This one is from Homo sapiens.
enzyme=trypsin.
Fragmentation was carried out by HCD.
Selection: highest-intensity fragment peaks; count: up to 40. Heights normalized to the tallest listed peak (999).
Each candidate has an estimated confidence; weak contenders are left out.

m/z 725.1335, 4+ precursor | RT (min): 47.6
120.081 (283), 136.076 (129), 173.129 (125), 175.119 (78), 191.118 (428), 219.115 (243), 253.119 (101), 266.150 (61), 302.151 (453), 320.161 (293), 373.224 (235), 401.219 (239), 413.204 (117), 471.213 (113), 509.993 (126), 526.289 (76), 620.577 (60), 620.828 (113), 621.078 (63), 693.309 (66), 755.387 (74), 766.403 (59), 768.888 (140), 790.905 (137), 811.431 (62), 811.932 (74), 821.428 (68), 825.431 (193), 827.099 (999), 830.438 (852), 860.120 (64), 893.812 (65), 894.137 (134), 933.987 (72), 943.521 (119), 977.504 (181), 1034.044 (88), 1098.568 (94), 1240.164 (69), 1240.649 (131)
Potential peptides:
1. AFTVPSVELSSAKPSQTSHLPTSLAADR: 90%
Mods: none
Chemical formula: C126H205N35O43
Precursor error: +4.1 ppm
Bond coverage: 11 of 27
Stretches of unproven order: A1-F2, P5-V7, S11-K13, P14-H19, P21-D27
Matched peaks:
m/z 120.081: immonium F
m/z 175.119: y1
m/z 191.118: a2
m/z 219.115: b2
m/z 302.151: b3-H2O
m/z 320.161: b3
m/z 401.219: b4-H2O
m/z 413.204: int. PSVE
m/z 526.289: int. PSVEL
m/z 790.905: y15++
m/z 827.099: y24+++
m/z 830.438: y8
m/z 860.120: y25+++
m/z 893.812: y26+++
m/z 933.987: y18++
m/z 943.521: y9
m/z 977.504: y19++
m/z 1034.044: y20++
m/z 1098.568: y21++